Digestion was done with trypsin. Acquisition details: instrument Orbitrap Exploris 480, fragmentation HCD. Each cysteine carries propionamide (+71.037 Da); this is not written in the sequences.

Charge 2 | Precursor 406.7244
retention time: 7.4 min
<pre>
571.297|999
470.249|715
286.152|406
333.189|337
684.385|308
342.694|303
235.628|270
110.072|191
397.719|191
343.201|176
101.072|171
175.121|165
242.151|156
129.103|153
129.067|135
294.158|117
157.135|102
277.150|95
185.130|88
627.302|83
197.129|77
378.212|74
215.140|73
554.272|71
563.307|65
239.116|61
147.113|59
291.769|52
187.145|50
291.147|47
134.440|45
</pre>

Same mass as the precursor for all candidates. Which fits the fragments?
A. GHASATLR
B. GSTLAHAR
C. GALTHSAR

The answer is C. Compare the matched b and y ions: 2 for A, 2 for B and 12 for C.

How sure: confident
Fragment matches: 571.30 y5, 470.25 y4, 286.15 y5++, 333.19 y3, 684.39 y6, 342.69 y6++, 235.63 y4++, 110.07 Imm-H, 397.72 parent-H2O++, 343.20 b4, 101.07 a2, 175.12 y1, 242.15 b3, 129.07 b2, 157.14 internal AL-CO, 277.15 y5-H2O++, 185.13 internal AL, 197.13 internal LT-H2O, 378.21 y7++, 215.14 internal LT, 554.27 y5-NH3, 239.12 internal TH, 187.15 internal LT-CO